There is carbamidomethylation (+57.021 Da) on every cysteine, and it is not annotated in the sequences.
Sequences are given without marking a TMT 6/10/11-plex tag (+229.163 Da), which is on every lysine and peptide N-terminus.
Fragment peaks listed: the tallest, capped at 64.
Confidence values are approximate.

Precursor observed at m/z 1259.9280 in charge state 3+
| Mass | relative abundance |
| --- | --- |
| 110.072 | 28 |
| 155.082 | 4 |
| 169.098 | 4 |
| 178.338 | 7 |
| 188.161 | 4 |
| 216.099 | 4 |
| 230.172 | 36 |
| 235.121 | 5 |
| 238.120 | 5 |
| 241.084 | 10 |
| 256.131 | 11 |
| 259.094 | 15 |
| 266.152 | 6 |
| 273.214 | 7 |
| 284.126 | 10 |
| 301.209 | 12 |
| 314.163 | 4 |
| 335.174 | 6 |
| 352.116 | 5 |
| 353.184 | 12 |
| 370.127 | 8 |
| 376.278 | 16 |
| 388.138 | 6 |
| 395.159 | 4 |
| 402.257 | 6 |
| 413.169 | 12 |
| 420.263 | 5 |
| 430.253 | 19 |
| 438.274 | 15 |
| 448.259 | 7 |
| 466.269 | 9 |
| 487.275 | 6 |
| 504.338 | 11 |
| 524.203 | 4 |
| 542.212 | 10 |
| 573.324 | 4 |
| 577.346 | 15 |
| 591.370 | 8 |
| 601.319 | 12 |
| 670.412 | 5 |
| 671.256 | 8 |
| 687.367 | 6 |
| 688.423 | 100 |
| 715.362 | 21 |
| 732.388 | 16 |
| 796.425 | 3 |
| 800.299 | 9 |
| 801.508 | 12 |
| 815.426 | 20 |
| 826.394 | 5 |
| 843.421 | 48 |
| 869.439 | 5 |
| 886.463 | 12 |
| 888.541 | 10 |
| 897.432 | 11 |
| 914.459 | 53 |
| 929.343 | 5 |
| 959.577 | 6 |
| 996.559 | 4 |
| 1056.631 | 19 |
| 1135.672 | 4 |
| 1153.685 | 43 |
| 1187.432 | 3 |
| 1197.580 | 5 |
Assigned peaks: 376.278 y1 +K; 504.338 y2 +Q; 591.370 y3 +S; 688.423 y4 +P; 801.508 y5 +L; 888.541 y6 +S; 959.577 y7 +A; 1056.631 y8 +P; 1153.685 y9 +P; 577.346 y9^2+; 301.209 b1 +A; 430.253 b2 +E; 487.275 b3 +G; 601.319 b4 +N; 715.362 b5 +N; 843.421 b6 +Q; 914.459 b7 +A; 1197.580 b10 +PGE; 670.412 y4-H2O; 1135.672 y9-H2O; 826.394 b6-NH3; 897.432 b7-NH3; 273.214 a1; 402.257 a2; 573.324 a4; 687.367 a5; 815.426 a6; 886.463 a7; 155.082 internal PG; 169.098 internal AP; 216.099 internal TN; 235.121 internal HP; 238.120 internal PAS-H2O; 241.084 internal EE-H2O; 256.131 internal PAS; 259.094 internal EE; 266.152 internal PPA; 284.126 internal PGE; 353.184 internal PPAS; 370.127 internal EEE-H2O; 388.138 internal EEE; 413.169 internal PGEE; 466.269 internal PPASL; 542.212 internal PGEEE; 671.256 internal PGEEEE; 110.072 immonium H; 230.172 whole tag
Top hit: AEGNNQAPGEEEEEEEEATNTHPPASLPSQK, probability 0.99
Mods: only the fixed ones | Chemical formula: C151[13C]8H247N41[15N]2O63 | Calculated mass: 3776.7655 Da | Share of listed intensity explained: 87% | Cleavages seen: 17 of 30 | Protein match: Chromogranin-A (CHGA, P10645) | Location: 163-193 | Observed mass: 3776.762 Da | Order not shown by the fragments: P8-E10, E11-H22

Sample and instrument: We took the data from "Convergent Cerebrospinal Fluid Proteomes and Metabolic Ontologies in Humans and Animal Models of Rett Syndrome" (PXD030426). The study's record names Homo sapiens and Rattus norvegicus. Digestion of the proteins employed trypsin. The fragmentation method was HCD, and the measurements were made on Orbitrap Fusion Lumos.